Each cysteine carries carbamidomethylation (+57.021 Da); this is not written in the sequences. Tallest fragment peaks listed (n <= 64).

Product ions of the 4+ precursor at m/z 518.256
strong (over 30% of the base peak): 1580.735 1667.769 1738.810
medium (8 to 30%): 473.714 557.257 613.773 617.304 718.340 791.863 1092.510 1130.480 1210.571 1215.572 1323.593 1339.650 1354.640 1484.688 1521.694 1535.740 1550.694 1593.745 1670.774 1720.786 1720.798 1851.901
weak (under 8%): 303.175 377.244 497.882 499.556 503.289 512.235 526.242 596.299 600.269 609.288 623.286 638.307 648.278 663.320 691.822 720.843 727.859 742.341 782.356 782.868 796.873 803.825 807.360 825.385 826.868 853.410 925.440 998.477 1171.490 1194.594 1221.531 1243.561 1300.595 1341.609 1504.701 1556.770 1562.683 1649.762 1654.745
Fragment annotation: -
Putative peptide: none found
Observed mass: 2068.995 Da

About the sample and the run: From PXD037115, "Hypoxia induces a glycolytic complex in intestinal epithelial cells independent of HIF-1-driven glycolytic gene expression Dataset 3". The biological source of the sample is Homo sapiens. The study asks how hypoxia promotes glycolysis beyond HIF-1-driven transcription of glycolytic enzymes. Rate-limiting glycolytic enzymes were immunoprecipitated from Caco-2 intestinal epithelial cells kept in normoxia or hypoxia (1% O2), and their interactomes were analysed by mass spectrometry. The sample: strain: Caco-2; material: cells. Digestion: trypsin. MS instrument: Q Exactive. Charge deconvolution was applied to those fragments whose charge was readable.